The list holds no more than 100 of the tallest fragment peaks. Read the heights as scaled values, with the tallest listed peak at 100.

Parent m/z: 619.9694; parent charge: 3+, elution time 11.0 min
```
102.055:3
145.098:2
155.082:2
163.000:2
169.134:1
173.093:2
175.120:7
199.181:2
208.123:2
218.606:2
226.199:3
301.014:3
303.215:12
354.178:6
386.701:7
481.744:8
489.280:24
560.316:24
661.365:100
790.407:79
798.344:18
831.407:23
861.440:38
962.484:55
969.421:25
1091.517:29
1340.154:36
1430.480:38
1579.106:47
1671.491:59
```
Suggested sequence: VPGAGAANEETAETAGEKR - firm
Molecular formula: C75H124N24O31
Precursor mass error: -0.0 ppm
Explained intensity: 56%
Cleavages seen: 8 of 18
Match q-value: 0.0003
Neutral mass: 1856.886 Da
Peak assignments: 661.37: y6, 790.41: y7, 962.48: y9, 861.44: y8, 560.32: y5, 489.28: y4, 303.22: y2, 481.74: y9²⁺, 386.70: y7-H2O²⁺, 175.12: y1, 354.18: int PGAGA, 102.06: immonium E, 173.09: int TA, 145.10: int TA-CO, 155.08: int PG, 169.13: a2

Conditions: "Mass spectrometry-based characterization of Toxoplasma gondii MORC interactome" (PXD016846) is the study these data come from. Species listed for the study: Toxoplasma gondii RH and Toxoplasma gondii PRU. Sample conditions: genotype: HA-Flag-tagged MORC, ku80 knockout; material: parasite cell extract, affinity purified eluate gel band; treatment: anti-FLAG pull-down of MORC. Protease used: trypsin.